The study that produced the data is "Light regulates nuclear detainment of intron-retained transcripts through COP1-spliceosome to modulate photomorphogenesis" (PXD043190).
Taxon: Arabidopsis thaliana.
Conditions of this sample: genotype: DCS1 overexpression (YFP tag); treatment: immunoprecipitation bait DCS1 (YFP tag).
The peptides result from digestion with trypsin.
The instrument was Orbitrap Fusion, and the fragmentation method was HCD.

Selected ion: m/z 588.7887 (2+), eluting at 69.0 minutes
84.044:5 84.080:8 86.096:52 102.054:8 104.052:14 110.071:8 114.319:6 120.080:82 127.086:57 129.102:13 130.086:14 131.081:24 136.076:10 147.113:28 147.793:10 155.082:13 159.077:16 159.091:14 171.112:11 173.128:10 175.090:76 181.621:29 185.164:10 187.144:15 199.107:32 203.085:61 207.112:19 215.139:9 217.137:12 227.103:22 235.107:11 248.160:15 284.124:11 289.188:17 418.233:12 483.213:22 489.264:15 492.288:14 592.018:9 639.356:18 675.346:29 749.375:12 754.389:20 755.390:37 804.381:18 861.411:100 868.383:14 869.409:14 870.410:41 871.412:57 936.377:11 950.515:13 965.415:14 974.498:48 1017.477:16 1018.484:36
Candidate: AMLGEWAEAAK
Confidence in the match: 99%
Runners-up: none found
Modified residues: none; Molecular formula: C52H81N13O16S; Theoretical neutral mass: 1175.5645 Da; Precursor error: -1.4 ppm; Bonds covered: 8 of 10; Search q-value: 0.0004
Ions assigned:
84.044  immonium E-H2O
84.080  immonium K-NH3
86.096  immonium L/I
102.054  immonium E
104.052  immonium M
129.102  y1-H2O
130.086  y1-NH3
147.113  y1
159.091  immonium W
175.090  a2
203.085  b2
289.188  y3
418.233  y4
489.264  y5
675.346  y6
804.381  y7
861.411  y8
974.498  y9